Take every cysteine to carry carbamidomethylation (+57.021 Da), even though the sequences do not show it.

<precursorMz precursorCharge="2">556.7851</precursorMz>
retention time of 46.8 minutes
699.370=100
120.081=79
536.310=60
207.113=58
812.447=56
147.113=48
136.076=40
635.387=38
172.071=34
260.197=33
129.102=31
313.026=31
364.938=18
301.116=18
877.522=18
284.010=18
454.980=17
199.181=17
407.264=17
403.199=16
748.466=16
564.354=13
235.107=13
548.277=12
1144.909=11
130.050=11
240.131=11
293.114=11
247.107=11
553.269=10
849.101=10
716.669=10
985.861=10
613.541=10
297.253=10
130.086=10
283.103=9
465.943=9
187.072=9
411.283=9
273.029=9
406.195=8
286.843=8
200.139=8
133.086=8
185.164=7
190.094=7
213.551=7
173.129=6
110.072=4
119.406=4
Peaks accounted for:
y1 +K: 147.113
y2 +L: 260.197
y3 +F: 407.264
y4 +E: 536.310
y5 +Y: 699.370
y6 +L: 812.447
b2 +Q(deam)G: 187.072
b3 +N: 301.116
y1-H2O: 129.102
y1-NH3: 130.086
b3-H2O: 283.103
parent-NH3++: 548.277
int(GN): 172.071
int(YE): 293.114
int(LYE): 406.195
int(LYEF): 553.269
F immonium: 120.081
Y immonium: 136.076
Ranking:
* Q(deam)GNLYEFLK, 0.90
* QGN(deam)LYEFLK, 0.05
The doubt is over which residue is modified.
Elemental formula: C52H77N11O16; Explained intensity: 56%; Source protein: 5'-nucleotidase domain-containing protein 3 (NT5DC3, Q86UY8); Protein positions: 367-375; Taxon: Homo sapiens; Measured neutral mass: 1111.556 Da; Order not shown by the fragments: Q1-G2

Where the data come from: Material from Homo sapiens was analysed. Enzyme: trypsin. Frag. method: HCD.